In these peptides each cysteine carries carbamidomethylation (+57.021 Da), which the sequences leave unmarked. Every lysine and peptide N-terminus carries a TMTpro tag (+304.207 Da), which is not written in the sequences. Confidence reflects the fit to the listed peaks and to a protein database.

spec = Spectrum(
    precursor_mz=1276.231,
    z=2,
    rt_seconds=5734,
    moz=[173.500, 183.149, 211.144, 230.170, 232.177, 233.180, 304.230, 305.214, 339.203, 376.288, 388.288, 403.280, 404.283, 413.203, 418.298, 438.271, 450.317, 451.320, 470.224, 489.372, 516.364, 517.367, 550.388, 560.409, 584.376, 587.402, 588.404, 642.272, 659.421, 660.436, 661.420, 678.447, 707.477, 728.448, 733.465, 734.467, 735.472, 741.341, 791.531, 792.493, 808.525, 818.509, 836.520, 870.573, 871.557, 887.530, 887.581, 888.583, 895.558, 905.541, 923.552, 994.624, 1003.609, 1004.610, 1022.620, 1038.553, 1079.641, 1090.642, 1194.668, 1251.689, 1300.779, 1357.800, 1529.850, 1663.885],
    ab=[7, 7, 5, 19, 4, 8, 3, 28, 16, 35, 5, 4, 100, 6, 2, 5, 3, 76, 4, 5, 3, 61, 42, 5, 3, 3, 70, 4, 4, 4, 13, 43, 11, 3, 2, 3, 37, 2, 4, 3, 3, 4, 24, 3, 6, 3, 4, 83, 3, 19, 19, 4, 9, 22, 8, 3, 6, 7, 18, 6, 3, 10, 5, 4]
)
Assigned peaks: 451.320 is y_1 +K | 550.388 is y_2 +V | 678.447 is y_3 +Q | 791.531 is y_4 +I | 888.583 is y_5 +P | 1003.609 is y_6 +D | 1090.642 is y_7 +S | 1300.779 is y_9 +PL | 1357.800 is y_10 +G | 1529.850 is y_12 +GD | 404.283 is b_1 +V | 517.367 is b_2 +L | 588.404 is b_3 +A | 735.472 is b_4 +F | 836.520 is b_5 +T | 923.552 is b_6 +S | 1022.620 is b_7 +V | 1079.641 is b_8 +G | 1194.668 is b_9 +D | 1251.689 is b_10 +G | 1663.885 is b_14 | 660.436 is y_3-H2O | 661.420 is y_3-NH3 | 871.557 is y_5-NH3 | 818.509 is b_5-H2O | 905.541 is b_6-H2O | 1004.610 is b_7-H2O | 376.288 is a_1 | 489.372 is a_2 | 560.409 is a_3 | 707.477 is a_4 | 808.525 is a_5 | 895.558 is a_6 | 994.624 is a_7 | 183.149 is internal PL-CO | 211.144 is internal PL | 339.203 is internal PIQ | 413.203 is internal PLSD | 438.271 is internal PIQV | 305.214 is whole tag
Best candidate: VLAFTSVGDGPLSDPIQVK
Est. probability: 0.99
Modifications: only the fixed ones | Molecular formula: C104[13C]14H193N23[15N]4O34 | Calculated mass: 2550.4554 Da | Share of listed intensity explained: 89% | Backbone bonds with an ion: 17 of 18 | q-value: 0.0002 | Measured neutral mass: 2550.447 Da | Residues whose order the peaks leave open: P11-L12

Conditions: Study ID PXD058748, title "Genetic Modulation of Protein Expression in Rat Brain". Sample species: Rattus norvegicus. Proteolytic enzyme: trypsin. MS2 spectra: HCD, acquired on Orbitrap Fusion.